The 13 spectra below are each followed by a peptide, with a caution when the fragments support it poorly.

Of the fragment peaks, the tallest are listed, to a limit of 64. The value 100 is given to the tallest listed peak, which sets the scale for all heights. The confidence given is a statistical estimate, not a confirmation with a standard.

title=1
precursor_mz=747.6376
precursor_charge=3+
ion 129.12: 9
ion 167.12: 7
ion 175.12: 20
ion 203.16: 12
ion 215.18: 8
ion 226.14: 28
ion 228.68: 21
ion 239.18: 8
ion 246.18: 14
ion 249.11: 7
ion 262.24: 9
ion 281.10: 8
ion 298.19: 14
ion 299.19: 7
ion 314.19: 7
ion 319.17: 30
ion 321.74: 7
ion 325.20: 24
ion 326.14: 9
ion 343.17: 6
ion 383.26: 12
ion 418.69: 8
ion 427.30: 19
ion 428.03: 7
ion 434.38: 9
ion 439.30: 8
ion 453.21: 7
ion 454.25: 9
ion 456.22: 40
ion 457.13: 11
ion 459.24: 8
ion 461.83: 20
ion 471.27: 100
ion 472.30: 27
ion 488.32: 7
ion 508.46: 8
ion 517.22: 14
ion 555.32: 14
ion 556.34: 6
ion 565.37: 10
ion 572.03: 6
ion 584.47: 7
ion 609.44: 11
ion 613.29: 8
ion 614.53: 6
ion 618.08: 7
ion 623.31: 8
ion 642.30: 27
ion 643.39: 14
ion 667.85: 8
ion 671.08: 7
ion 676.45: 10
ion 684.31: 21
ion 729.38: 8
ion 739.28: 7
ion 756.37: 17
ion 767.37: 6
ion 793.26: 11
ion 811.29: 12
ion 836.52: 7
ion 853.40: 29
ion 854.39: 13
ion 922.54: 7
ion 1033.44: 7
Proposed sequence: DSLSTHTS(ph)PSQS(ph)PNSVHGSR
Probability: 0.40
Other candidates: DSLS(ph)THTSPSQS(ph)PNSVHGSR (prob. 0.15); DSLSTHTSPS(ph)QS(ph)PNSVHGSR (prob. 0.15); DSLSTHT(ph)SPSQS(ph)PNSVHGSR (prob. 0.15); another sequence or form (prob. 0.15)
Precursor neutral mass: 2239.891 Da
Fragment ions, taking the likeliest candidate:
| m/z | ion |
|---|---|
| 175.12 | y1 +R |
| 262.24 | y2 +S |
| 319.17 | y3 +G |
| 456.22 | y4 +H |
| 228.68 | y4++ |
| 555.32 | y5 +V |
| 642.30 | y6 +S |
| 756.37 | y7 +N |
| 853.40 | y8 +P |
| 427.30 | y8++ |
| 203.16 | b2 +DS |
| 739.28 | y7-NH3 |
| 922.54 | y9-H3PO4 |
| 461.83 | y9-H3PO4++ |
| 298.19 | b3-H2O |
| 623.31 | b6-H2O |
| 811.29 | b8-H3PO4 |
| 613.29 | a6 |
| 457.13 | y4 13C |
| 556.34 | y5 13C |
| 643.39 | y6 13C |
| 854.39 | y8 13C |

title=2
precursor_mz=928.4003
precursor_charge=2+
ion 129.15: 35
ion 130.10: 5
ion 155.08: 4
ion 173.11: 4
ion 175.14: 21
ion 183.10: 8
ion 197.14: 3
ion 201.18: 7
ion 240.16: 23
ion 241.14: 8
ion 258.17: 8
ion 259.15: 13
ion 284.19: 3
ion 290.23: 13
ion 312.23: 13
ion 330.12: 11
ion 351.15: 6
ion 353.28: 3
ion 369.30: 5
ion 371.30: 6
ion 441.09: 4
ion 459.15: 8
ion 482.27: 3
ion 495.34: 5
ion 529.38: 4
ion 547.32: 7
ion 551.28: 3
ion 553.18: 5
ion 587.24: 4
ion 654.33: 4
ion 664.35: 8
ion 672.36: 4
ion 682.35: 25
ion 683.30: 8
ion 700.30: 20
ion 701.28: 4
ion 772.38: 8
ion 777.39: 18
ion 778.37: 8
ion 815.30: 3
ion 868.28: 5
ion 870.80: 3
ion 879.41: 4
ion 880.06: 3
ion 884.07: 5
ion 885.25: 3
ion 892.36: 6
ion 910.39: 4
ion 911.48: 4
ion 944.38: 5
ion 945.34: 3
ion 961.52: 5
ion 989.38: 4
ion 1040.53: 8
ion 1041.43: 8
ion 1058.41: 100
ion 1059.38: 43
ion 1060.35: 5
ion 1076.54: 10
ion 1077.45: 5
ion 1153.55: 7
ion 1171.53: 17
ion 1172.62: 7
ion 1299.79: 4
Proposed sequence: EAEEKLPS(ph)DTEKEDR
Probability: 0.99
Other candidates: none in contention
PTMs: phosphorylation on S8; Source protein: Reticulon-4 (Rtn4, Q99P72); Taxon: Mus musculus; Precursor neutral mass: 1854.786 Da
Fragment ions:
| m/z | ion |
|---|---|
| 175.14 | y1 +R |
| 290.23 | y2 +D |
| 547.32 | y4 +KE |
| 777.39 | y6 +TE |
| 892.36 | y7 +D |
| 1059.38 | y8 +S(ph) |
| 201.18 | b2 +EA |
| 330.12 | b3 +E |
| 459.15 | b4 +E |
| 587.24 | b5 +K |
| 700.30 | b6 +L |
| 961.52 | y8-H3PO4 |
| 1058.41 | y9-H3PO4 |
| 1171.53 | y10-H3PO4 |
| 183.10 | b2-H2O |
| 312.23 | b3-H2O |
| 441.09 | b4-H2O |
| 682.35 | b6-H2O |
| 173.11 | a2 |
| 672.36 | a6 |
| 701.28 | b6 13C |
| 778.37 | y6 13C |
| 1060.35 | y8 13C |
| 1172.62 | y10-H3PO4 13C |

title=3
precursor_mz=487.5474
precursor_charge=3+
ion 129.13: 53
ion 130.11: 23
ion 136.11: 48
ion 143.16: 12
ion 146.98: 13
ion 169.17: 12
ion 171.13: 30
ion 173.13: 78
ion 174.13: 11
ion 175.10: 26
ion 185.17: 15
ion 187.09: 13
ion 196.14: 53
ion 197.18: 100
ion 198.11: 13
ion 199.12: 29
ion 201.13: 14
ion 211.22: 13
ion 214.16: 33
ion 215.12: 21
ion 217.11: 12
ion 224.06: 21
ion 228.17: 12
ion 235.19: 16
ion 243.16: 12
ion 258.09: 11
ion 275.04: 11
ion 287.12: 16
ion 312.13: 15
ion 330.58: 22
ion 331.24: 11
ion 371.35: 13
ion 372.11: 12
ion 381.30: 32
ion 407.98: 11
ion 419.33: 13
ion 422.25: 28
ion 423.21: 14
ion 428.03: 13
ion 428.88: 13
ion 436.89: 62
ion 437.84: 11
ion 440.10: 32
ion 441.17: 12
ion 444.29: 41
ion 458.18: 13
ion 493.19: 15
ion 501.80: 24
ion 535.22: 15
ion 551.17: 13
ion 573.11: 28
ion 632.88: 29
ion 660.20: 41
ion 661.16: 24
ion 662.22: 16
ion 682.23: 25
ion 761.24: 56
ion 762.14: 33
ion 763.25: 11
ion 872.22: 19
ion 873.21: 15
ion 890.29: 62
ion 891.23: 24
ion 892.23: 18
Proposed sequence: DLMIETSS(ph)EIDK
Probability: 0.90
Other candidates: DLMIETS(ph)SEIDK (prob. 0.05)
PTMs: phosphorylation on S8; Precursor neutral mass: 1459.620 Da
Fragment ions, taking the likeliest candidate:
| m/z | ion |
|---|---|
| 146.98 | y1 +K |
| 129.13 | y1-H2O |
| 381.30 | y7-H3PO4++ |
| 201.13 | a2 |
| 551.17 | y9++ or b10-H3PO4++ |

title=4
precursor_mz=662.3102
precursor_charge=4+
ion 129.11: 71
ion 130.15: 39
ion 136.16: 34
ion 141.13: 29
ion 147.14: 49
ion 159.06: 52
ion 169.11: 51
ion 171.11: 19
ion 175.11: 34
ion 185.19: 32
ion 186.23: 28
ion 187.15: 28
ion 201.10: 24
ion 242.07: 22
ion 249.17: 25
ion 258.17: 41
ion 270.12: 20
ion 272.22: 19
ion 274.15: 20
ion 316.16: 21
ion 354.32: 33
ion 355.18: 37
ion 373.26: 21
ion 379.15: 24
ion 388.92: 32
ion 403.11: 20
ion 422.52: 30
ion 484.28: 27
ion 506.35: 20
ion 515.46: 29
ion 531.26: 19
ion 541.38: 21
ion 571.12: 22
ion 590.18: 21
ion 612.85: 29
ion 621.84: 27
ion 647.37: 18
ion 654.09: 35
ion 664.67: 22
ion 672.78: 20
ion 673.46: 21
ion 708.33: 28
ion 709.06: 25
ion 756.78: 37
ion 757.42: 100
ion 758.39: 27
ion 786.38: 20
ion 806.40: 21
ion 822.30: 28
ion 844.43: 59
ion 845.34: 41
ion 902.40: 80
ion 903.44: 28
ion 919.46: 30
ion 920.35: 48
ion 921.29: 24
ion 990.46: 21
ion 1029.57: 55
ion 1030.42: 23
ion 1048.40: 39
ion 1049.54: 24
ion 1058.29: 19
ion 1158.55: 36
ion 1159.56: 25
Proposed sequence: ETS(ph)PTRGEPVPAWEGKSPEQEVR
Probability: 0.65
Other candidates: ET(ph)SPTRGEPVPAWEGKSPEQEVR (prob. 0.15); ETSPT(ph)RGEPVPAWEGKSPEQEVR (prob. 0.15)
Source protein: Microtubule-associated protein 1A (Map1a, Q9QYR6); Taxon: Mus musculus; Precursor neutral mass: 2645.212 Da
Fragment ions, taking the likeliest candidate:
| m/z | ion |
|---|---|
| 175.11 | y1 +R |
| 274.15 | y2 +V |
| 403.11 | y3 +E |
| 531.26 | y4 +Q |
| 757.42 | y6 +PE |
| 844.43 | y7 +S |
| 1029.57 | y9 +GK |
| 515.46 | y9++ |
| 1158.55 | y10 +E |
| 672.78 | y11++ +W |
| 708.33 | y12++ +A |
| 756.78 | y13++ +P |
| 919.46 | y16++ +EPV |
| 902.40 | b16++ |
| 920.35 | b8-H2O |
| 806.40 | y14++ or y21+++ |
| 159.06 | W immonium |
| 758.39 | y6 13C |
| 845.34 | y7 13C |
| 921.29 | b8-H2O 13C |
| 1030.42 | y9 13C |
| 1159.56 | y10 13C |

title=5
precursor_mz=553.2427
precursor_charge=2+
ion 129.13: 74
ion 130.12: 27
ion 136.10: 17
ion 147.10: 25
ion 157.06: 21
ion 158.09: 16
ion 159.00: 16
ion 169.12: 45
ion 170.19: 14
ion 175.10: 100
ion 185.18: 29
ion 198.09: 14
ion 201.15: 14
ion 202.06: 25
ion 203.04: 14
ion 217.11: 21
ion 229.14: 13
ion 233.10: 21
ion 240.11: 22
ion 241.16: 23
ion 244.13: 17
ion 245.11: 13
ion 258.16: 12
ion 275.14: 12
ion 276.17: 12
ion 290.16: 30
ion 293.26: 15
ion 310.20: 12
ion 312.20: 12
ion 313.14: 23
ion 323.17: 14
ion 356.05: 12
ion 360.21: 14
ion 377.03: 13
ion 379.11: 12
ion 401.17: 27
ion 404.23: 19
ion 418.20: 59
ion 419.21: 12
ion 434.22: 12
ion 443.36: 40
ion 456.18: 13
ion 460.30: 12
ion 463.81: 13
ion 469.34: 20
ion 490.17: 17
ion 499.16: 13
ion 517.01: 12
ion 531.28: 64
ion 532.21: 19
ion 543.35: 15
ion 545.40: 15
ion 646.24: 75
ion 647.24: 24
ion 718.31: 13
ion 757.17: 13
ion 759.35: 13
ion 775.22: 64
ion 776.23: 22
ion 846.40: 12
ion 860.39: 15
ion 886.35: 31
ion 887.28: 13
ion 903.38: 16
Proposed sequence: SSTTSADT(ph)KK
Probability: 0.85
Other candidates: DSMQLIY(ph)R (prob. 0.10)
PTMs: phosphorylation on T8; Precursor neutral mass: 1104.471 Da
Fragment ions, taking the likeliest candidate:
| m/z | ion |
|---|---|
| 275.14 | y2 +KK |
| 456.18 | y3 +T(ph) |
| 175.10 | b2 +SS |
| 377.03 | b4 +TT |
| 129.13 | y1-H2O |
| 157.06 | b2-H2O |
| 147.10 | y1 or a2 |
| 258.16 | b3-H2O or y2-NH3 |

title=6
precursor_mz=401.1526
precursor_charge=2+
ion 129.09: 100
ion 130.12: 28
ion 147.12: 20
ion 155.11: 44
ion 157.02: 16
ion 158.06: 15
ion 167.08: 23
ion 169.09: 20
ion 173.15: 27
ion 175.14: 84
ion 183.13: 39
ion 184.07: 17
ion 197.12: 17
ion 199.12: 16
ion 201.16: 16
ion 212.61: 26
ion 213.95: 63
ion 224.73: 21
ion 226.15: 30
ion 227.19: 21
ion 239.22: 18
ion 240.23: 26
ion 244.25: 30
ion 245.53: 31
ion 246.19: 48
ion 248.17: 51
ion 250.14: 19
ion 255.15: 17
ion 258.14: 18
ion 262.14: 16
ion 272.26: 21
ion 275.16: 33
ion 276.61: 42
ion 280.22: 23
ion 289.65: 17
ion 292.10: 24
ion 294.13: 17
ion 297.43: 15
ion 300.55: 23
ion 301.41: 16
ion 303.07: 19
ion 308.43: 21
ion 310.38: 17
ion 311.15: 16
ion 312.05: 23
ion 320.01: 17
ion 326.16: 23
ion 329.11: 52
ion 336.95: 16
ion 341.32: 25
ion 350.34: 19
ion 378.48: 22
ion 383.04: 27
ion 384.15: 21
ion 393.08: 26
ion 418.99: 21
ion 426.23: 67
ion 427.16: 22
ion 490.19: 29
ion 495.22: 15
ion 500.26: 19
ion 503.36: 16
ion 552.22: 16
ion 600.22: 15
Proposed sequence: SGS(ph)PM(ox)AR
Probability: 0.98
Other candidates: none in contention
PTMs: phosphorylation on S3 and oxidation on M5; Source protein: Myelin basic protein (Mbp, P04370); Taxon: Mus musculus; Precursor neutral mass: 800.291 Da
Fragment ions:
| m/z | ion |
|---|---|
| 175.14 | y1 +R |
| 246.19 | y2 +A |
| 393.08 | y3 +M(ox) |
| 490.19 | y4 +P |
| 245.53 | y4++ |
| 329.11 | y5++ +S(ph) |
| 312.05 | b3 +SGS(ph) |
| 213.95 | b3-H3PO4 |
| 294.13 | b3-H2O |

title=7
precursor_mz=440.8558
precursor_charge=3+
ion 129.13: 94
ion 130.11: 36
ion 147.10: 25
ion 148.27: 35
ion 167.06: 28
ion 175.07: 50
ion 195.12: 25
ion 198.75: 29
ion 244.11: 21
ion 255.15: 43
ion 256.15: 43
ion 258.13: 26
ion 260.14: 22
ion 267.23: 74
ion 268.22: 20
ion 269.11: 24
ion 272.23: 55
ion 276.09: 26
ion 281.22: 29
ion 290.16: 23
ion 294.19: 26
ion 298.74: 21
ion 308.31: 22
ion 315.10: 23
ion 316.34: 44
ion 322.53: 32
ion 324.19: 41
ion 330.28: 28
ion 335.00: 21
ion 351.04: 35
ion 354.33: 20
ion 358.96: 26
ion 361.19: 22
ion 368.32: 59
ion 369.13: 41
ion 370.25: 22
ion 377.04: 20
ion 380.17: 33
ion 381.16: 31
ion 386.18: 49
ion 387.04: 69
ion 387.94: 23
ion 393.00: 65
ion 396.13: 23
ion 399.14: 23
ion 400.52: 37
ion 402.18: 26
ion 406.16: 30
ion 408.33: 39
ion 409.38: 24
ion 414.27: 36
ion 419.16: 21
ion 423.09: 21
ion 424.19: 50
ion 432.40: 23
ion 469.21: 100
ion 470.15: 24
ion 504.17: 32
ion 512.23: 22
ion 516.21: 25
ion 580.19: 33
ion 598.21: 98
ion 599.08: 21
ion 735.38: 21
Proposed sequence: RS(ph)PTHEM(ox)NPR
Probability: 0.75
Other candidates: RSPT(ph)HEM(ox)NPR (prob. 0.25)
Source protein: Opalin (Opalin, Q7M750); Taxon: Mus musculus; Precursor neutral mass: 1319.546 Da
Fragment ions, taking the likeliest candidate:
| m/z | ion |
|---|---|
| 175.07 | y1 +R |
| 272.23 | y2 +P |
| 386.18 | y3 +N |
| 400.52 | y6++ +HEM(ox) |
| 324.19 | b2 +RS(ph) |
| 330.28 | b5++ +PTH |
| 368.32 | y3-H2O |
| 424.19 | b4-H3PO4 |
| 281.22 | b5-H3PO4++ |
| 419.16 | b7-H3PO4++ |
| 129.13 | a1 |
| 267.23 | y6+++ or y4++ |
| 516.21 | y4-NH3 or b8-H2O++ |
| 408.33 | parent-H3PO4+++ |

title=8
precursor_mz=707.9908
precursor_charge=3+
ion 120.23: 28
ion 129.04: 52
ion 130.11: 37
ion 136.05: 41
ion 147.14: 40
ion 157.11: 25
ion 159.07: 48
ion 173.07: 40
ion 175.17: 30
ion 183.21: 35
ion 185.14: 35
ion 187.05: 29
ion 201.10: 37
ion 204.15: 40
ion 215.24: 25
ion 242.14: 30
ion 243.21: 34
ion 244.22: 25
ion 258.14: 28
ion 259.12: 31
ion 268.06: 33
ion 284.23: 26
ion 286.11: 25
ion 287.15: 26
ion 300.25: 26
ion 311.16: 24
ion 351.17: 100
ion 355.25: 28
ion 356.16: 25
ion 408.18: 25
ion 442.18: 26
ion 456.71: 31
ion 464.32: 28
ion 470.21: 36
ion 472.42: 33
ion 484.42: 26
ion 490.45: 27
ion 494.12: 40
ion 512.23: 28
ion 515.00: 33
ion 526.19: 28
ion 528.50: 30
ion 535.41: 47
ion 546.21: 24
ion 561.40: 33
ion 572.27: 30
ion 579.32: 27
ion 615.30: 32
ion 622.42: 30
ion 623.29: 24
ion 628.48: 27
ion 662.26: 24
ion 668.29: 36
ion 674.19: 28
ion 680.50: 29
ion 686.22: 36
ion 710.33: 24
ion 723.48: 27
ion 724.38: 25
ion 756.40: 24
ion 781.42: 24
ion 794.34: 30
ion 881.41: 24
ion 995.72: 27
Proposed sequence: ATLS(ph)DSEIETNSATSAIFGK
Probability: 0.60
Other candidates: ATLSDS(ph)EIETNSATSAIFGK (prob. 0.20); ATLSDSEIET(ph)NSATSAIFGK (prob. 0.15)
Source protein: MAP kinase-activating death domain protein (Madd, Q80U28); Taxon: Mus musculus; Precursor neutral mass: 2120.951 Da
Fragment ions, taking the likeliest candidate:
| m/z | ion |
|---|---|
| 147.14 | y1 +K |
| 204.15 | y2 +G |
| 351.17 | y3 +F |
| 464.32 | y4 +I |
| 535.41 | y5 +A |
| 622.42 | y6 +S |
| 723.48 | y7 +T |
| 881.41 | y9 +SA |
| 173.07 | b2 +AT |
| 286.11 | b3 +L |
| 129.04 | y1-H2O |
| 355.25 | b4-H3PO4 |
| 470.21 | b5-H3PO4 |
| 686.22 | b7-H3PO4 |
| 572.27 | b11-H3PO4++ |
| 258.14 | a3 |
| 794.34 | b15++ or y8 |
| 120.23 | F immonium |

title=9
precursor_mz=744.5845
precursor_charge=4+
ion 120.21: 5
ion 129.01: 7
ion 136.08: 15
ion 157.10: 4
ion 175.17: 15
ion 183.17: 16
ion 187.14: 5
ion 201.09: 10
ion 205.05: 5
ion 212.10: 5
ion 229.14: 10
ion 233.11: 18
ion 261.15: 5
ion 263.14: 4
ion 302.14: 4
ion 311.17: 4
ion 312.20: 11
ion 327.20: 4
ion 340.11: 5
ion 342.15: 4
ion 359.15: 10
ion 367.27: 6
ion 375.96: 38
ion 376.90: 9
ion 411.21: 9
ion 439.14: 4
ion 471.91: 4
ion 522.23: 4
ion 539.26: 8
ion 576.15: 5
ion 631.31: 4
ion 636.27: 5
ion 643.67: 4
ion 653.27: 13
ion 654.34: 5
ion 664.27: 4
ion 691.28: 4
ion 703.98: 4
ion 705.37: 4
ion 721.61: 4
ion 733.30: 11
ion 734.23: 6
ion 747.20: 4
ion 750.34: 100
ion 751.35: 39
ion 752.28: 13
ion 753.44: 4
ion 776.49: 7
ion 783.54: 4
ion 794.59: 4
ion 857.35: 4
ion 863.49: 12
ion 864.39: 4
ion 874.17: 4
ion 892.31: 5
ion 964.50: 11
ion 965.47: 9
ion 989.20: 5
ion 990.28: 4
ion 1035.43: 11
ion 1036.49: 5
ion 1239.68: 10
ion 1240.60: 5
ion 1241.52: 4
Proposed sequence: LDPYDSS(ph)EDDKEYVGFATLPNQVHR
Probability: 0.70
Other candidates: LDPYDS(ph)SEDDKEYVGFATLPNQVHR (prob. 0.20); LDPYDSSEDDKEY(ph)VGFATLPNQVHR (prob. 0.05); LDPY(ph)DSSEDDKEYVGFATLPNQVHR (prob. 0.05)
Source protein: Septin-4 (Septin4, P28661); Taxon: Mus musculus; Precursor neutral mass: 2974.309 Da
Fragment ions, taking the likeliest candidate:
| m/z | ion |
|---|---|
| 175.17 | y1 +R |
| 312.20 | y2 +H |
| 411.21 | y3 +V |
| 539.26 | y4 +Q |
| 653.27 | y5 +N |
| 327.20 | y5++ |
| 750.34 | y6 +P |
| 375.96 | y6++ |
| 863.49 | y7 +L |
| 964.50 | y8 +T |
| 1035.43 | y9 +A |
| 1239.68 | y11 +GF |
| 229.14 | b2 +LD |
| 691.28 | b6 |
| 522.23 | y4-NH3 |
| 636.27 | y5-NH3 |
| 733.30 | y6-NH3 |
| 201.09 | a2 |
| 136.08 | Y immonium |
| 654.34 | y5 13C |
| 734.23 | y6-NH3 13C |
| 864.39 | y7 13C |
| 1036.49 | y9 13C |
| 1240.60 | y11 13C |

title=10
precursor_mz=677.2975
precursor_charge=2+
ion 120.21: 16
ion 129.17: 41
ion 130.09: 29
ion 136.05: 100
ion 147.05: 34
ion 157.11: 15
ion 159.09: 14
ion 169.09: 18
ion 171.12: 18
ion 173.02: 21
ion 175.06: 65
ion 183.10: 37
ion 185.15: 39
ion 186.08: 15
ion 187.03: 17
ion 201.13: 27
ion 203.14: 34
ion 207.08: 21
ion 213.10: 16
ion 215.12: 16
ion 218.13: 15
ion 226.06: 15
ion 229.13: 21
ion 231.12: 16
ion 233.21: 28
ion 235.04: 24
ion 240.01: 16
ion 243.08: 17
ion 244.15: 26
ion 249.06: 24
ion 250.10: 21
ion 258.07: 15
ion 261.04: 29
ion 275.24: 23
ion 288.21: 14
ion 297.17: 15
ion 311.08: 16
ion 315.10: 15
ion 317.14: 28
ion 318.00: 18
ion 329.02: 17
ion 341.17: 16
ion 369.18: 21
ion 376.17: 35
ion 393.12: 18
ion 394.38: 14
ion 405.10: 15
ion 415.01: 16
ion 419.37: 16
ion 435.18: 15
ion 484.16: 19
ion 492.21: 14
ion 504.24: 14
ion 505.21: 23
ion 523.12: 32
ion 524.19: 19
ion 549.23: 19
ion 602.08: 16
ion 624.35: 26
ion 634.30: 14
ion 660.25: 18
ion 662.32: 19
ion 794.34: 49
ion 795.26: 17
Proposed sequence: VCNY(ph)GLTFTQK
Probability: 0.95
Other candidates: none in contention
PTMs: phosphorylation on Y4; Source protein: Non-selective voltage-gated ion channel VDAC3 (Vdac3, Q60931); Taxon: Mus musculus; Precursor neutral mass: 1352.580 Da
Fragment ions:
| m/z | ion |
|---|---|
| 147.05 | y1 +K |
| 275.24 | y2 +Q |
| 376.17 | y3 +T |
| 523.12 | y4 +F |
| 624.35 | y5 +T |
| 794.34 | y7 +GL |
| 203.14 | b2 +VC |
| 317.14 | b3 +N |
| 129.17 | y1-H2O |
| 505.21 | y4-H2O |
| 185.15 | b2-H2O |
| 175.06 | a2 |
| 120.21 | F immonium |
| 795.26 | y7 13C |

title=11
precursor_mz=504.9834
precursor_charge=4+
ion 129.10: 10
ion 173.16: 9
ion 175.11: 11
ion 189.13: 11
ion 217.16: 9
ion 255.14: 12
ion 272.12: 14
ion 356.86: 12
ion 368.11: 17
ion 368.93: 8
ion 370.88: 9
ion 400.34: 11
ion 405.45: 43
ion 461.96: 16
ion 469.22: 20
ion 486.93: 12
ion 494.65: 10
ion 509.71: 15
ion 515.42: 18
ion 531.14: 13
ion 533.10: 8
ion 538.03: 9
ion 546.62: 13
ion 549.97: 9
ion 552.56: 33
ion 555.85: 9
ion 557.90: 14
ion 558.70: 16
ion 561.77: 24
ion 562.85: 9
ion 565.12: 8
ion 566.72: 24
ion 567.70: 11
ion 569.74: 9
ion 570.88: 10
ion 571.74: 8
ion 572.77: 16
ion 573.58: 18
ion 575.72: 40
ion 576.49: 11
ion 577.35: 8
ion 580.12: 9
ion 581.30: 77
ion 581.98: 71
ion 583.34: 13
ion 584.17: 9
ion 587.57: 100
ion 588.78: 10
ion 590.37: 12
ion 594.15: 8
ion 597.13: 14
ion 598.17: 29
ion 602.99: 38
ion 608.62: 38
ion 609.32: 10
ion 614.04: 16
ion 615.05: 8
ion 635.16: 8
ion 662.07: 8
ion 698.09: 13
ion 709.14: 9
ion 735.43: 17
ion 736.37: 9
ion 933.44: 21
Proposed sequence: unknown
Precursor neutral mass: 2015.904 Da

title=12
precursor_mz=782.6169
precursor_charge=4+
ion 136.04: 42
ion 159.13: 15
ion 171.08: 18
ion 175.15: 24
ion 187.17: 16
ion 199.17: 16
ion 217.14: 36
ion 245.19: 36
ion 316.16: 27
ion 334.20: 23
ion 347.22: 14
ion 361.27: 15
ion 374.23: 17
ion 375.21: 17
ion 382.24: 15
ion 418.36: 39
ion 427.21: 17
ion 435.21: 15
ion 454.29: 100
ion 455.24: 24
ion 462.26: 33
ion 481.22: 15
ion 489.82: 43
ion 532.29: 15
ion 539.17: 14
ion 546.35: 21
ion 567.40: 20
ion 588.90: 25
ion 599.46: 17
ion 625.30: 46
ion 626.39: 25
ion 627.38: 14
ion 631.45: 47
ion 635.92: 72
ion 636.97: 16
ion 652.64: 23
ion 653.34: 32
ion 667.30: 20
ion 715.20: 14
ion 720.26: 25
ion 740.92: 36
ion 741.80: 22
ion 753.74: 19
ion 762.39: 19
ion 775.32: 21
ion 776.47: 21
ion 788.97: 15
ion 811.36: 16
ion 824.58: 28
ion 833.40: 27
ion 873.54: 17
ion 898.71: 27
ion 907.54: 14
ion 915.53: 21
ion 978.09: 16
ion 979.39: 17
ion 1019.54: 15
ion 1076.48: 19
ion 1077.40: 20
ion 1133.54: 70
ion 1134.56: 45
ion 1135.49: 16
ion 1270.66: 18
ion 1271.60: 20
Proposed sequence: unidentified
Precursor neutral mass: 3126.438 Da

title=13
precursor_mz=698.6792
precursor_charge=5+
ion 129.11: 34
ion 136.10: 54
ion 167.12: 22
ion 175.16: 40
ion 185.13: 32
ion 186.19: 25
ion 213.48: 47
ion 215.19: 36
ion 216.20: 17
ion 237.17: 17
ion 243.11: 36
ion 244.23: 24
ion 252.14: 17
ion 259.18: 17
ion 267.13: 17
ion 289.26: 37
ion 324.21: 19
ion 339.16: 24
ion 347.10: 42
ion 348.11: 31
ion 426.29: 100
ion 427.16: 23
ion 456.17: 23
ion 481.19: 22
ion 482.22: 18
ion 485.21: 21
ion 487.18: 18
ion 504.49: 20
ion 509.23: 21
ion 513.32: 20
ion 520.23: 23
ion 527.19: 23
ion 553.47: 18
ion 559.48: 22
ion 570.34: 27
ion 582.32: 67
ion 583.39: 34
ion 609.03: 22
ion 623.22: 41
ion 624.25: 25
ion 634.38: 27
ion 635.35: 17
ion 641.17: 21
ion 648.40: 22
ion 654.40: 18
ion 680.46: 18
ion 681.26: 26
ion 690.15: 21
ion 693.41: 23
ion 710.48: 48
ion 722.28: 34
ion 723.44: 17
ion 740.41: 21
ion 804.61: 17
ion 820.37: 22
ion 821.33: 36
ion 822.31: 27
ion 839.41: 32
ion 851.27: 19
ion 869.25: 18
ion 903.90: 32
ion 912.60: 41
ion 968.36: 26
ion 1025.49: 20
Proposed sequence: no peptide assigned
Precursor neutral mass: 3488.360 Da

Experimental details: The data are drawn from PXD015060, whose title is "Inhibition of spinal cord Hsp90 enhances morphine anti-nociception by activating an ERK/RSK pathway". The specimen is from Mus musculus. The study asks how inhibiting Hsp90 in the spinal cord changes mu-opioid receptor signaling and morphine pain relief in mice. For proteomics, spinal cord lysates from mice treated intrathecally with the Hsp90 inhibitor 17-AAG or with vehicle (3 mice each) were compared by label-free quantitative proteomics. The instrument was Orbitrap Fusion Lumos. Fragment tolerance: 0.5 m/z.